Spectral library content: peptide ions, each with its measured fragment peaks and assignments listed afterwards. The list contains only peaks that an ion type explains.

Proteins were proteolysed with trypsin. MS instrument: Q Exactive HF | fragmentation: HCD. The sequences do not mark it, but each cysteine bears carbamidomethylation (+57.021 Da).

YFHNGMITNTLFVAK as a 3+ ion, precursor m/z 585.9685
187.144 11 IT-CO internal
188.102 6 TN-CO internal
197.128 5 IT-H2O internal
198.087 7 TN-H2O internal
200.139 5 y2-H2O+
215.139 10 IT internal
216.098 18 TN internal
218.150 39 y2+
233.165 13 LF-CO internal
247.144 5 FV internal
252.108 10 HN internal
261.159 8 LF internal
283.144 17 a2+
285.133 6 FH internal
303.111 7 NGM internal
309.130 5 HNG internal
311.139 5 b2+
311.171 6 ITN-H2O internal
317.145 4 TNT internal
317.218 28 y3+
329.181 7 ITN internal
362.207 10 TLF internal
438.252 8 y8-H2O++
440.170 9 HNGM internal
448.198 20 b3+
464.287 53 y4+
476.250 10 NTLF internal
562.240 10 b4+
577.370 35 y5+
619.261 23 b5+
678.418 44 y6+
722.308 15 a6+
732.288 4 b6-H2O+
733.275 15 b6-NH3+
750.302 100 b6+
774.449 10 y7-H2O+
775.436 17 y7-NH3+
792.461 55 y7+
835.392 11 a7+
863.387 28 b7+
875.498 13 y8-H2O+
876.485 27 y8-NH3+
893.508 55 y8+
946.421 8 b8-H2O+
964.430 6 b8+
1006.590 5 y9+
Confidence in the match: 99%

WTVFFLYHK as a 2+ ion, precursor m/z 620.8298
159.092 100 immonium W
173.129 8 TV-CO internal
201.123 5 TV internal
219.149 7 VF-CO internal
247.144 4 VF internal
260.139 27 a2+
266.161 21 y2-H2O+
267.149 5 FF-CO internal
270.124 57 b2-H2O+
273.135 3 YH-CO internal
284.172 50 y2+
288.134 39 b2+
295.145 5 FF internal
301.130 16 YH internal
348.192 4 TVF internal
369.192 29 b3-H2O+
387.203 5 b3+
394.211 7 VFF internal
408.227 5 FFL internal
414.215 5 LYH internal
427.734 5 y6++
447.235 30 y3+
560.320 21 y4+
612.317 22 prec-NH3++
707.388 40 y5+
854.456 76 y6+
953.525 82 y7+
1036.562 5 y8-H2O+
1054.573 43 y8+
Confidence in the match: 99%

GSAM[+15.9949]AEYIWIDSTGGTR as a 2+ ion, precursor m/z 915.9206
198.087 7 b3-H2O+
216.098 6 b3+
219.080 8 AM[+15.9949] internal
345.122 5 b4-H2O+
348.122 5 M[+15.9949]AE internal
363.133 10 b4+
370.172 10 b5-CH4SO+
390.210 6 y4+
416.159 5 b5-H2O+
434.170 6 b5+
491.257 5 y5+
499.215 10 b6-CH4SO+
511.187 4 M[+15.9949]AEY internal
545.203 8 b6-H2O+
563.212 8 b6+
578.289 19 y6+
662.278 5 b7-CH4SO+
693.316 30 y7+
708.266 7 b7-H2O+
726.276 12 b7+
775.359 5 b8-CH4SO+
806.400 32 y8+
811.364 3 a8+
821.350 6 b8-H2O+
839.361 10 b8+
883.919 5 prec-CH4SO++
961.438 7 b9-CH4SO+
962.437 8 b9-CH4SO+ iso1
992.479 100 y9+
1025.437 5 b9+
1105.563 45 y10+
1268.626 43 y11+
1397.669 20 y12+
1468.707 20 y13+
Confidence in the match: 99%

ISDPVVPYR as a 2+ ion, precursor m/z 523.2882
169.134 11 PV-CO internal
173.129 15 a2+
175.120 6 y1+
183.113 4 b2-H2O+
185.092 3 DP-CO internal
197.129 15 PV internal
201.124 13 b2+
213.087 4 DP internal
296.198 7 PVV internal
298.140 9 b3-H2O+
312.156 10 DPV internal
316.151 5 b3+
365.717 21 y6++
411.224 3 DPVV internal
418.209 4 y3-NH3+
423.230 2 y7++
435.236 47 y3+
534.305 33 y4+
611.340 2 b6+
633.373 17 y5+
730.426 100 y6+
845.453 23 y7+
914.474 2 y8-H2O+
932.487 26 y8+
Confidence in the match: 99%